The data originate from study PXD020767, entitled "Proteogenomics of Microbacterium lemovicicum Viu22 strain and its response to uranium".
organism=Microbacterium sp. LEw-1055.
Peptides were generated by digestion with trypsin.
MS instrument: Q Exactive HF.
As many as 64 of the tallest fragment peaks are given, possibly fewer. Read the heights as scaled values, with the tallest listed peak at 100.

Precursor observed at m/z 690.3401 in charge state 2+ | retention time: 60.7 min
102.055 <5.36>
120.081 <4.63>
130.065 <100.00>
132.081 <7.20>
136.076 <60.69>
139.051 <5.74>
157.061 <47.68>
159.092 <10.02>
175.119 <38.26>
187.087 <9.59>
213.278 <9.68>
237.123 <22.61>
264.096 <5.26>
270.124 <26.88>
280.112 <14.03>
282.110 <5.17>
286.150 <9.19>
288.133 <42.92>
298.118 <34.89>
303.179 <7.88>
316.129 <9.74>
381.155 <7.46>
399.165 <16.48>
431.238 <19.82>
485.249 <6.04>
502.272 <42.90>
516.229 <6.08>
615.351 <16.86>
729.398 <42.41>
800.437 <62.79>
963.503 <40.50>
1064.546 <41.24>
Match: EWTYANIAQQR
Probability correct: 0.99
Other possibilities: nothing close
Elemental formula: C61H90N18O19
Cleavages seen: 9 of 10
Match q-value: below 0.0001
Stretches of unproven order: E1-W2
Ions assigned:
* 175.119 = y1
* 303.179 = y2
* 431.238 = y3
* 502.272 = y4
* 615.351 = y5
* 729.398 = y6
* 800.437 = y7
* 963.503 = y8
* 1064.546 = y9
* 316.129 = b2
* 286.150 = y2-NH3
* 485.249 = y4-NH3
* 298.118 = b2-H2O
* 399.165 = b3-H2O
* 102.055 = a1
* 288.133 = a2
* 136.076 = immonium Y
* 159.092 = immonium W